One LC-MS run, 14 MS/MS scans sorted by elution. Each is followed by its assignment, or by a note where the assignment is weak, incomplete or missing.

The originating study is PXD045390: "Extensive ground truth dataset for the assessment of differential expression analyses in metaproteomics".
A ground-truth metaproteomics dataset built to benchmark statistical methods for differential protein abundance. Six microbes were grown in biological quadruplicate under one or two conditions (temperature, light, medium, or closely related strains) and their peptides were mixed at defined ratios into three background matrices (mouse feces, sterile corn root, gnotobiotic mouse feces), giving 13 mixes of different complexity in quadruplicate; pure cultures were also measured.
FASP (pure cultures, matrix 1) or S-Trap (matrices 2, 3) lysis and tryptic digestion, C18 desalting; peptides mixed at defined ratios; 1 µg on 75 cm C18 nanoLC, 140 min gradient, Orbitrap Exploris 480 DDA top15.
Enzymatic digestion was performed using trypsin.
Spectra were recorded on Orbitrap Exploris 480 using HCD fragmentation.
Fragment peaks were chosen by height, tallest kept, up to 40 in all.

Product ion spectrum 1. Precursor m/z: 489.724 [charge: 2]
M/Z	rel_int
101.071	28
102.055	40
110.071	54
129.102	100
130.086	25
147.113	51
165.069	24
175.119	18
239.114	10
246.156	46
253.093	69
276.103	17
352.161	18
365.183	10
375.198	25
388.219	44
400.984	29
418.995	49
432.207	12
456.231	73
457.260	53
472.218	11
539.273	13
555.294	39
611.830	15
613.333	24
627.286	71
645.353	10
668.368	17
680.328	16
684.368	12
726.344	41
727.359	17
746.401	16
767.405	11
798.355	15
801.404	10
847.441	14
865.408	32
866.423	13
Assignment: DHVHDEAR
Confidence in the match: 99%
Calculated mass: 977.4315 Da; Share of listed intensity explained: 31%; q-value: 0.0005
Peak identities:
- 175.12: y1
- 246.16: y2
- 375.20: y3
- 627.29: y5
- 432.21: y7^2
- 253.09: b2
- 352.16: b3
- 472.22: y4-18
- 102.06: imm. E
- 110.07: imm. H

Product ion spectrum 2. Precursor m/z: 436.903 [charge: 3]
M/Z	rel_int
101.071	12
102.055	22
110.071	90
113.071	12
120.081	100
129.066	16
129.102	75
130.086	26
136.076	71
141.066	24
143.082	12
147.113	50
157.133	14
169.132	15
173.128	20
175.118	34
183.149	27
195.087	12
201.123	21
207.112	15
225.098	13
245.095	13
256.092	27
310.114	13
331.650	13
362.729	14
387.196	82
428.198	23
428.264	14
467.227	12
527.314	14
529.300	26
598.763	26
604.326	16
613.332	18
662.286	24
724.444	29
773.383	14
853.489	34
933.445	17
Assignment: T[-18.0106]GDTVEGPIRGPK
Confidence in the match: 30%
Next best: TGD[-18.0106]TVEGPIRGPK - 10%
Peak identities (first sequence):
- 147.11: y1
- 724.44: y7
- 362.73: y7^2
- 853.49: y8
- 527.31: y10^2
- 613.33: y12^2
- 141.07: b2
- 256.09: b3
- 129.10: y1-18
- 130.09: y1-17
- 604.33: y12-18^2
- 113.07: a2
- 102.06: imm. E

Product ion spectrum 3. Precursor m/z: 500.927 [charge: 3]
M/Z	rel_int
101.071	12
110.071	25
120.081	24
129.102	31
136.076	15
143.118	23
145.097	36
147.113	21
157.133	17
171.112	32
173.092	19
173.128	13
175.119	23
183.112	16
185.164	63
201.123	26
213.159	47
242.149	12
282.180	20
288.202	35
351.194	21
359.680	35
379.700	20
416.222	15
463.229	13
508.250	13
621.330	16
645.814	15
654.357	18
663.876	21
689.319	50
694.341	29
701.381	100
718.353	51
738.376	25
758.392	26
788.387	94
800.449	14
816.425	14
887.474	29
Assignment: LPC[+57.0215]AAHLSGQYGVK
Confidence in the match: 75%
Peak identities:
- 147.11: y1
- 738.38: y7
- 645.81: y12^2
- 694.34: y13^2
- 463.23: y13^3
- 129.10: y1-18
- 101.07: imm. Q
- 110.07: imm. H
- 136.08: imm. Y

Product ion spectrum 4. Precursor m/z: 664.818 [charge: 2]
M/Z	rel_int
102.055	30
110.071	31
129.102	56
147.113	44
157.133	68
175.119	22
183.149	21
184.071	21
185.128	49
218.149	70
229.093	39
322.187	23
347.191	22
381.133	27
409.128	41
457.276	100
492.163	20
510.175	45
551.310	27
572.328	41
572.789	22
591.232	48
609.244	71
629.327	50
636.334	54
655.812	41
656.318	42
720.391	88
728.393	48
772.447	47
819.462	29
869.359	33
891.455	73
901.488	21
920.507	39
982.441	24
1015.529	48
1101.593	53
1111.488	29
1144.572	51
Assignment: C[+39.9949]GAHTVPYIEAK
Confidence in the match: 70%
Peak identities:
- 147.11: y1
- 218.15: y2
- 347.19: y3
- 720.39: y6
- 819.46: y7
- 920.51: y8
- 409.13: b4
- 510.18: b5
- 609.24: b6
- 869.36: b8
- 982.44: b9
- 1111.49: b10
- 129.10: y1-18
- 492.16: b5-18
- 591.23: b6-18
- 381.13: a4
- 655.81: prec-18^2
- 102.06: imm. E
- 110.07: imm. H
- 656.32: prec-18^2 iso1

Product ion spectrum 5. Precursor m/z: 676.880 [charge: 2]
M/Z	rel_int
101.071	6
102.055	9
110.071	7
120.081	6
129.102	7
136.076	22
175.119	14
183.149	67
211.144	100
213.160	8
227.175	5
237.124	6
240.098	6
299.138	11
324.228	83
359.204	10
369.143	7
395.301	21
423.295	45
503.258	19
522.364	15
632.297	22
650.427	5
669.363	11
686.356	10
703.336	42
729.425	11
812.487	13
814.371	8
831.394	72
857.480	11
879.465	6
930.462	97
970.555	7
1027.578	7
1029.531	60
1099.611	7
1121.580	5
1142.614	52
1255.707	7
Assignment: PLLVVQAEGSPSR
Confidence in the match: 99%
Calculated mass: 1351.7460 Da; Share of listed intensity explained: 83%; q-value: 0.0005
Peak identities:
- 175.12: y1
- 359.20: y3
- 503.26: y5
- 632.30: y6
- 703.34: y7
- 831.39: y8
- 930.46: y9
- 1029.53: y10
- 1142.61: y11
- 1255.71: y12
- 211.14: b2
- 324.23: b3
- 423.30: b4
- 522.36: b5
- 650.43: b6
- 814.37: y8-17
- 183.15: a2
- 395.30: a4
- 213.16: LV internal
- 227.18: LL internal
- 101.07: imm. Q
- 102.06: imm. E

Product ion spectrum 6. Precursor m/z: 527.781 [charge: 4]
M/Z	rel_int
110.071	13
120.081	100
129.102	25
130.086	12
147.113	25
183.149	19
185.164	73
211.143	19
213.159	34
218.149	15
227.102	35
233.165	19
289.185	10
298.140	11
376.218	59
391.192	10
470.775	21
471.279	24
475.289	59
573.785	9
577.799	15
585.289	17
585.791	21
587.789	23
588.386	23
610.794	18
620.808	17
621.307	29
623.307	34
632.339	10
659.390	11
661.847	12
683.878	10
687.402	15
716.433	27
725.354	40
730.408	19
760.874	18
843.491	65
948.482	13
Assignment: VLSDMAIHEPEAVGALVSAAK
Confidence in the match: 40%
Peak identities:
- 147.11: y1
- 218.15: y2
- 289.19: y3
- 376.22: y4
- 475.29: y5
- 716.43: y8
- 948.48: y19^2
- 213.16: b2
- 725.35: b14^2
- 760.87: b15^2
- 129.10: y1-18
- 130.09: y1-17
- 185.16: a2
- 298.14: PEA internal
- 110.07: imm. H

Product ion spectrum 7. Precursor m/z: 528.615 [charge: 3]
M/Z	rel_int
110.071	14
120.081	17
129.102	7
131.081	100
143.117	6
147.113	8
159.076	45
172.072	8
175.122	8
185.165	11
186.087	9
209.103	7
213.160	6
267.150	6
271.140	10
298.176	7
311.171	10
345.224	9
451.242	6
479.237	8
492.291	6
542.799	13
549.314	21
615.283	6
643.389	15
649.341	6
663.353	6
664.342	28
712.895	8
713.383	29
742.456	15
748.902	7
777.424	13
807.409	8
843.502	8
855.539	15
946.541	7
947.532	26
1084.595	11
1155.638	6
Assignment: SAGNVAHGLLN[+0.9840]GFGLR
Confidence in the match: 99%
Calculated mass: 1582.8216 Da; Share of listed intensity explained: 70%; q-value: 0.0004
Peak identities:
- 175.12: y1
- 345.22: y3
- 492.29: y4
- 549.31: y5
- 664.34: y6
- 777.42: y7
- 947.53: y9
- 1084.60: y10
- 542.80: y10^2
- 1155.64: y11
- 713.38: y14^2
- 748.90: y15^2
- 159.08: b2
- 807.41: b9
- 131.08: a2
- 172.07: GN internal
- 209.10: AH internal
- 271.14: GNV internal
- 110.07: imm. H
- 120.08: imm. F

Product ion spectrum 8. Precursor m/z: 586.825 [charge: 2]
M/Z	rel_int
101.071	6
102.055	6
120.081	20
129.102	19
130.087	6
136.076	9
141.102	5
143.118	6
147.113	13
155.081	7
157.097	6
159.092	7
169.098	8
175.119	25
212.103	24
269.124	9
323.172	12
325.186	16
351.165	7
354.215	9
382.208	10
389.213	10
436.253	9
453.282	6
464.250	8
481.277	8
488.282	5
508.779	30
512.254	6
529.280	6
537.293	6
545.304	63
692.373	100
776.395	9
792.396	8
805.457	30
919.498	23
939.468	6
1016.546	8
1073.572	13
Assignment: VGPNLFGVVDR
Confidence in the match: 99%
Calculated mass: 1171.6350 Da; Share of listed intensity explained: 78%; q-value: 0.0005
Peak identities:
- 175.12: y1
- 389.21: y3
- 488.28: y4
- 545.30: y5
- 692.37: y6
- 805.46: y7
- 919.50: y8
- 1016.55: y9
- 508.78: y9^2
- 1073.57: y10
- 537.29: y10^2
- 157.10: b2
- 481.28: b5
- 351.17: b4-17
- 464.25: b5-17
- 129.10: a2
- 453.28: a5
- 155.08: GP internal
- 212.10: PN internal
- 269.12: GPN internal
- 325.19: PNL internal
- 382.21: GPNL internal
- 529.28: PNLFG internal
- 120.08: imm. F

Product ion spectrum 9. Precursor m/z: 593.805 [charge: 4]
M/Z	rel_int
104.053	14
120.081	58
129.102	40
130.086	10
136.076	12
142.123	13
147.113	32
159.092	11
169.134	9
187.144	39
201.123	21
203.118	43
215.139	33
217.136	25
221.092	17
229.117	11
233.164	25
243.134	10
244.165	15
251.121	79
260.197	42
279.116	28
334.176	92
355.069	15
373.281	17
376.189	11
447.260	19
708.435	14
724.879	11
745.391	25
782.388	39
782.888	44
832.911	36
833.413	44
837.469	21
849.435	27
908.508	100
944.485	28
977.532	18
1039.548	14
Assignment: no confident match

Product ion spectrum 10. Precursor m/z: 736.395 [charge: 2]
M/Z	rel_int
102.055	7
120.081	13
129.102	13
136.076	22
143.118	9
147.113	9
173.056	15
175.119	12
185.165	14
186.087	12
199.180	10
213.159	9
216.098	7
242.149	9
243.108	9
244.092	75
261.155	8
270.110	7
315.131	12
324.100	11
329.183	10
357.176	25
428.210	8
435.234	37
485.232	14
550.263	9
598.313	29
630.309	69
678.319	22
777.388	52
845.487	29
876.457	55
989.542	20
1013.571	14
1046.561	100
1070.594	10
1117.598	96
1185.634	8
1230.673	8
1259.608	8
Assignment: LTGTAELQSYFLK via the M+1 peak
Confidence in the match: 40%
Next best: AGITDPAIWRSQR via the M+1 peak - 5%
Peak identities (first sequence):
- 147.11: y1
- 129.10: y1-18
- 102.06: imm. E
- 120.08: imm. F
- 136.08: imm. Y

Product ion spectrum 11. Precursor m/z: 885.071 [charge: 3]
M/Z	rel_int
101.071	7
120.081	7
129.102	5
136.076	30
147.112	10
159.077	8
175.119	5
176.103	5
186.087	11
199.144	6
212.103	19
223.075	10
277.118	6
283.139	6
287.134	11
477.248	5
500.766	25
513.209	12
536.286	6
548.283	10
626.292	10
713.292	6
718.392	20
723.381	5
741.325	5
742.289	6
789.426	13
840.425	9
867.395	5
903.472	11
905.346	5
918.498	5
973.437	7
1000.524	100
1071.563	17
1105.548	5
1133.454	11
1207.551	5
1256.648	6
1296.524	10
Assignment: LDPNWN[+0.9840]GGDYYTGQAPNAGLAQAMK
Confidence in the match: 95%
Calculated mass: 2652.1915 Da; Share of listed intensity explained: 79%; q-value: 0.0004; Protein: Probable acyltransferase (metX, Q1M812)
Peak identities:
- 147.11: y1
- 477.25: y4
- 548.28: y5
- 718.39: y7
- 789.43: y8
- 903.47: y9
- 1000.52: y10
- 500.77: y10^2
- 1071.56: y11
- 536.29: y11^2
- 1256.65: y13
- 626.29: b5
- 741.33: b6
- 1133.45: b10
- 1296.52: b11
- 129.10: y1-18
- 159.08: TG internal
- 186.09: GQ internal
- 212.10: PN internal
- 283.14: APN internal
- 287.13: TGQ internal
- 513.21: DPNW internal
- 101.07: imm. Q
- 136.08: imm. Y

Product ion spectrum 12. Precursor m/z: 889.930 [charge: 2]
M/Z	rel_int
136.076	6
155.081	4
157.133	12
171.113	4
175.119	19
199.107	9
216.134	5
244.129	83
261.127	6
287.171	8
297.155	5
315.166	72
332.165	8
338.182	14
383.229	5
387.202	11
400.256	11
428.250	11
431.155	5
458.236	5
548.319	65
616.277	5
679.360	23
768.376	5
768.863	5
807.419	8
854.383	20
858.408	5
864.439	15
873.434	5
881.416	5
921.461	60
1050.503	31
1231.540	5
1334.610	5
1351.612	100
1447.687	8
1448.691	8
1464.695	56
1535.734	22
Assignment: SGVAIN[-17.0265]GFEGGQMPIYR
Confidence in the match: 70%
Peak identities:
- 175.12: y1
- 338.18: y2
- 548.32: y4
- 679.36: y5
- 807.42: y6
- 864.44: y7
- 921.46: y8
- 1050.50: y9
- 1351.61: y12
- 1464.70: y13
- 1535.73: y14
- 768.38: y14^2
- 244.13: b3
- 315.17: b4
- 428.25: b5
- 1231.54: b13
- 297.16: b4-18
- 216.13: a3
- 287.17: a4
- 400.26: a5
- 881.42: prec-17^2
- 171.11: VA internal
- 431.16: N[-17.0265]GFE internal
- 136.08: imm. Y

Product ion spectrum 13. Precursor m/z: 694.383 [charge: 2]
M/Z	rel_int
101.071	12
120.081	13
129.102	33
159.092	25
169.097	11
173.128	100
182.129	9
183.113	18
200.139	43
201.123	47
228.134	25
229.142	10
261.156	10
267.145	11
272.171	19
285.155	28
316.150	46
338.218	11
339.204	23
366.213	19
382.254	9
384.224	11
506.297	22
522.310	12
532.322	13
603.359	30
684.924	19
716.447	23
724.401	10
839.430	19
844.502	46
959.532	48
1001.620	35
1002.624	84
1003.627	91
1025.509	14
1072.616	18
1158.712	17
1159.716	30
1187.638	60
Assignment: TVDLDGAIAFLPR
Confidence in the match: 99%
Calculated mass: 1386.7507 Da; Share of listed intensity explained: 43%; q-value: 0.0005
Peak identities:
- 272.17: y2
- 532.32: y4
- 603.36: y5
- 716.45: y6
- 844.50: y8
- 959.53: y9
- 1072.62: y10
- 1187.64: y11
- 201.12: b2
- 316.15: b3
- 183.11: b2-18
- 173.13: a2
- 120.08: imm. F

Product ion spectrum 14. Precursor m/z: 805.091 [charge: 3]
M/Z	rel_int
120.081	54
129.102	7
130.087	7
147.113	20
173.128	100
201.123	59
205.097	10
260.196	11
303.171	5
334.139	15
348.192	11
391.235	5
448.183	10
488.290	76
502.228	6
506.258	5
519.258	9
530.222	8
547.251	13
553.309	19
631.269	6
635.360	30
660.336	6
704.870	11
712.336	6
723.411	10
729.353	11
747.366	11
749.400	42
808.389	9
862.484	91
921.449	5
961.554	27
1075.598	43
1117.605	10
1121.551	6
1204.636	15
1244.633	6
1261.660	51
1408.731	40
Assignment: unidentified